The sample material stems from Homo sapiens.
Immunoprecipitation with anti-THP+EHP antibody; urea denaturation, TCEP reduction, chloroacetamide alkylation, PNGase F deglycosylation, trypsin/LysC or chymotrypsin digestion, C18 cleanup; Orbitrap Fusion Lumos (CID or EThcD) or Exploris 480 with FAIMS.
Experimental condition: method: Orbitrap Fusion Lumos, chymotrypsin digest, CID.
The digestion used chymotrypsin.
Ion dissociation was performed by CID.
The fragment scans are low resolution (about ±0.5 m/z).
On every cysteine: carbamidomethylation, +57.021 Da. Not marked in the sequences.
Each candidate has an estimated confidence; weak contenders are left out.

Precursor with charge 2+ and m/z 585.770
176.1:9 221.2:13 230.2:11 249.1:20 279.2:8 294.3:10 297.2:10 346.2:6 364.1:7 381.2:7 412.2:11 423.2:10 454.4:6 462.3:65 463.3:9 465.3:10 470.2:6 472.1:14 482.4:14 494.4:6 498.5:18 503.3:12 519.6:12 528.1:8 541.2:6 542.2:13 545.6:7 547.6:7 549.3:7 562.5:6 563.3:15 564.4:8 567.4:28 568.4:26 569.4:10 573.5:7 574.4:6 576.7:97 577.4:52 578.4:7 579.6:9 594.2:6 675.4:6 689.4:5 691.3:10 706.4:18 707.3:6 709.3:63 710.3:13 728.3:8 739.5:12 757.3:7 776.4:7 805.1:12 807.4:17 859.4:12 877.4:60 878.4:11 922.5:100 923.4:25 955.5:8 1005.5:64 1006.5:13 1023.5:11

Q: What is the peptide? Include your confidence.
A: FTDTEDPAKF 99%

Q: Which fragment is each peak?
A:
221.2 a2
249.1 b2
294.3 y2
346.2 b3-H2O
364.1 b3
462.3 y4
463.3 y4 13C
465.3 b4
503.3 b9++ or y9-H2O++
576.7 p-H2O++
577.4 y5
578.4 y5 13C
594.2 b5
689.4 y6-NH3
691.3 b6-H2O
706.4 y6
707.3 y6 13C
709.3 b6
710.3 b6 13C
807.4 y7
859.4 b8-H2O
877.4 b8
878.4 b8 13C
922.5 y8
923.4 y8 13C
1005.5 b9
1023.5 y9

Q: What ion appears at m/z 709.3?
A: m/z 709.3: b6, the first 6 residues (FTDTED), charge 1+.